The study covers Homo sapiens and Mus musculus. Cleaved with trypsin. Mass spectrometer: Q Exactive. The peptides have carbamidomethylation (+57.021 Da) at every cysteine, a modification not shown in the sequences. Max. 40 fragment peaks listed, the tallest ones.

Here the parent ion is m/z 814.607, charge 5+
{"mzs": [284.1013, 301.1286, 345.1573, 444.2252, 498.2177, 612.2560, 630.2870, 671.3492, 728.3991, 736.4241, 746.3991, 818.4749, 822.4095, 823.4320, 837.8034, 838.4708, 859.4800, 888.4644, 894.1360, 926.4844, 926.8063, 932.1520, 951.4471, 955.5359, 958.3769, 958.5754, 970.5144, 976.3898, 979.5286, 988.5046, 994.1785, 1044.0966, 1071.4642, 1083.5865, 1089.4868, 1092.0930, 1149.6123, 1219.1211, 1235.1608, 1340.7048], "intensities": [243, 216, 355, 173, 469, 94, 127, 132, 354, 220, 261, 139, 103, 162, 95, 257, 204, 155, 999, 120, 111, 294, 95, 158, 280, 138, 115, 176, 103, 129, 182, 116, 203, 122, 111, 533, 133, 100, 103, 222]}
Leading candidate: CIAVGESDGSIWNPDGIDPKELEDFKLQHGSILGFPK [90%]
Modifications: only the fixed ones; Monoisotopic mass: 4067.9939 Da; Intensity explained: 70%; Measured neutral mass: 4067.999 Da; Residues whose order the peaks leave open: C1-A3, G5-E6, S7-S10, P14-D15, G16-I17, P19-K20, E21-D24, F25-L27, G30-K37
Fragment matches: 818.4749 (y8), 955.5359 (y9 +H), 1083.5865 (y10 +Q), 736.4241 (y13²⁺ +FKL), 979.5286 (y17²⁺), 1092.0930 (y19²⁺ +PK), 728.3991 (y19³⁺), 1149.6123 (y20²⁺ +D), 823.4320 (y22³⁺ +GI), 1340.7048 (y24²⁺ +PD), 894.1360 (y24³⁺), 932.1520 (y25³⁺ +N), 994.1785 (y26³⁺ +W), 345.1573 (b3 +CIA), 444.2252 (b4 +V), 630.2870 (b6 +GE), 976.3898 (b10), 1089.4868 (b11 +I), 970.5144 (y17-H2O²⁺), 958.3769 (b10-H2O), 1071.4642 (b11-H2O), 301.1286 (int WN), 498.2177 (int PDGID)